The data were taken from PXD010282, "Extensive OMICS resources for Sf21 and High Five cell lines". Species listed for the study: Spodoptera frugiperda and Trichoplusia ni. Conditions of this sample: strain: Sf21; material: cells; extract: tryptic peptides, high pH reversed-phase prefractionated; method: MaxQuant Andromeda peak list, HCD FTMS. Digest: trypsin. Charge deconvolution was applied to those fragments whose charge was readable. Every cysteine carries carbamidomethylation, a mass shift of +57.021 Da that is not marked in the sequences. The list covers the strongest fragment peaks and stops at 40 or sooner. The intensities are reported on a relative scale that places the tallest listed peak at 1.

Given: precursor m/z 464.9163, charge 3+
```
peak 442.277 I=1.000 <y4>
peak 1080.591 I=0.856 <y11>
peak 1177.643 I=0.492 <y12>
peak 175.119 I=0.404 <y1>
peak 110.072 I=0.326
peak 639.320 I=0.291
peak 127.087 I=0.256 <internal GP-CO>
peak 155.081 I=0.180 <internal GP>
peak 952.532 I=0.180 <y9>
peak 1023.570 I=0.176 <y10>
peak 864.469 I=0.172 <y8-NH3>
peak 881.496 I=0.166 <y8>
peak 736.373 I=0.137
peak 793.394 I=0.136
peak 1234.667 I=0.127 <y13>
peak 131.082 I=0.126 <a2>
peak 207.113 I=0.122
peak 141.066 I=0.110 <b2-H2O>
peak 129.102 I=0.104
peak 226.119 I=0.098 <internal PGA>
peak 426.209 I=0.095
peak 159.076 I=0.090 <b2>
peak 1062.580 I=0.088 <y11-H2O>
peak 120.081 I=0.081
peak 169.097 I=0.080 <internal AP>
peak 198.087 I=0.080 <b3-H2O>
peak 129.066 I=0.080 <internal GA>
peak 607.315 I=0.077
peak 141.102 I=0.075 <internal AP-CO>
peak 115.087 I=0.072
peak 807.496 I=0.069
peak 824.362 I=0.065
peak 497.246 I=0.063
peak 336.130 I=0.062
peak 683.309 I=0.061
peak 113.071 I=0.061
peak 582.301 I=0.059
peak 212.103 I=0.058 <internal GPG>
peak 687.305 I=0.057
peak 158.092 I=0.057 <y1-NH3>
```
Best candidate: ASGPGAAPARDPAVR (prob. 0.99)
Mods: none | Chemical formula: C58H97N21O19 | Mass error: +0.1 ppm